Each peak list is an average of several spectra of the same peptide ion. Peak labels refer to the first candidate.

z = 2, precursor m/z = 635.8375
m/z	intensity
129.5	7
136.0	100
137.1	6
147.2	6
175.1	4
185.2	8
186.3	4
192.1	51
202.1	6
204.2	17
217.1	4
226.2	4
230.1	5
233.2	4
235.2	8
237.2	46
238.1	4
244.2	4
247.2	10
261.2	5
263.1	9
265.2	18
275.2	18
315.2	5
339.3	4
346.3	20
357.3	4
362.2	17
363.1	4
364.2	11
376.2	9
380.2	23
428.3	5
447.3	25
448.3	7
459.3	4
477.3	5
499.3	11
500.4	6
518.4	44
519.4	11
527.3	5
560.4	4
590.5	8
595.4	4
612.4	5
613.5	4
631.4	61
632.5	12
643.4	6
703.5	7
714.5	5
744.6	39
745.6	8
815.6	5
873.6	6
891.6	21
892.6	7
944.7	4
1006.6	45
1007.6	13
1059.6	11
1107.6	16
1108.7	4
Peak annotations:
147.2 → y(1)
204.2 → y(2)
275.2 → y(3)
346.3 → y(4)
447.3 → y(5)
518.4 → y(6)
631.4 → y(7)
744.6 → y(8)
891.6 → y(9)
1006.6 → y(10)
1107.6 → y(11)
265.2 → b(2)
380.2 → b(3)
527.3 → b(4)
873.6 → y(9)-H2O
247.2 → b(2)-H2O
362.2 → b(3)-H2O
237.2 → a(2)
499.3 → a(4)
612.4 → a(5)
448.3 → y(5) iso1
519.4 → y(6) iso1
632.5 → y(7) iso1
745.6 → y(8) iso1
892.6 → y(9) iso1
1007.6 → y(10) iso1
1108.7 → y(11) iso1
Peptide candidates:
1) YTDFLLATAAGK (0.99)
Modified residues: none
Formula: C59H91N13O18
Calculated mass: 1269.6605 Da
Intensity explained: 59%
Bonds covered: 11 of 11
Residues the ladder does not order: none

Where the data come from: Organism(s): Zea mays. Fragmented using HCD. Expect fragment mass errors of up to 0.5 m/z.